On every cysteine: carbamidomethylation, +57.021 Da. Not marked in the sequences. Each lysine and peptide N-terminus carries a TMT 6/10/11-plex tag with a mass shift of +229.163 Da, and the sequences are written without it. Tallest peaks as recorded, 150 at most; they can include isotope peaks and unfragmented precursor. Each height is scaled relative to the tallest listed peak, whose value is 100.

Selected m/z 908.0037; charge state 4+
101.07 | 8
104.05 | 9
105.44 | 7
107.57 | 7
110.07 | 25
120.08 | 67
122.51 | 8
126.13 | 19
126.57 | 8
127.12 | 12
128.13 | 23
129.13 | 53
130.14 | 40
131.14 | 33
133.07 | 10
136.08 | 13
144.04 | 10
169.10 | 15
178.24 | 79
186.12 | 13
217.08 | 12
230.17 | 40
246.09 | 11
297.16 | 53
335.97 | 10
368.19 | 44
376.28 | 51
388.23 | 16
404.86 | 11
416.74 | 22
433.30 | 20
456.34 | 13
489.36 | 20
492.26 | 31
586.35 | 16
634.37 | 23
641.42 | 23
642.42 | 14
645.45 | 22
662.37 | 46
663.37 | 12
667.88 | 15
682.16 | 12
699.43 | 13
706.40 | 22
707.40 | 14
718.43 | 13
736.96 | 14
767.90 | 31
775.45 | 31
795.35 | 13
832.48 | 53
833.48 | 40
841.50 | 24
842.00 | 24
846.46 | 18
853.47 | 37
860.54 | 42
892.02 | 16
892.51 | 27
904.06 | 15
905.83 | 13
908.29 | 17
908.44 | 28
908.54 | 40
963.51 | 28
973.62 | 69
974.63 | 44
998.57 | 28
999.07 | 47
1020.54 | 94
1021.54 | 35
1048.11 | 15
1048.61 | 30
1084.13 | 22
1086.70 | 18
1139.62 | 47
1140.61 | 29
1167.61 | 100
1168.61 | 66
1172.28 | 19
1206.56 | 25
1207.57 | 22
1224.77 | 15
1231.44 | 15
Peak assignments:
376.28 y1
489.36 y2
645.45 y4
860.54 y6
973.62 y7
1086.70 y8
841.50 y13^2
892.02 y14^2
998.57 y17^2
1048.11 y18^2
492.26 b2
662.37 b4
775.45 b5
832.48 b6
963.51 b7
1020.54 b8
1167.61 b9
634.37 a4
1139.62 a9
169.10 internal PA
246.09 internal GMG
297.16 internal PAQ
368.19 internal PAQA
101.07 Imm-Q
104.05 Imm-M
110.07 Imm-H
120.08 Imm-F
230.17 intact tag
126.13 reporter ion
127.12 reporter ion
128.13 reporter ion
129.13 reporter ion
130.14 reporter ion
131.14 reporter ion
663.37 b4 iso1
833.48 b6 iso1
842.00 y13^2 iso1
974.63 y7 iso1
999.07 y17^2 iso1
1021.54 b8 iso1
1048.61 y18^2 iso1
1140.61 a9 iso1
1168.61 b9 iso1
Peptide call: FDGILGMGFPAQAVGGVTPVFDHILSQGVLK, probability 0.99
Molecular formula: C163[13C]8H268N38[15N]2O44S
Theoretical neutral mass: 3627.9893 Da
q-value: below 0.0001
Protein's organism: Felis catus
Observed mass: 3627.986 Da
Residues the ladder does not order: F1-D2, G3-I4, P10-A13, G15-V17, P19-H23, S26-Q27, G28-V29

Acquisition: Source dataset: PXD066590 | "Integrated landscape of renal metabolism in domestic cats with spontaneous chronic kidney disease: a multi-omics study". Sampled organism(s): Felis catus. The enzyme used for digestion was trypsin. The data come from Orbitrap Fusion Lumos.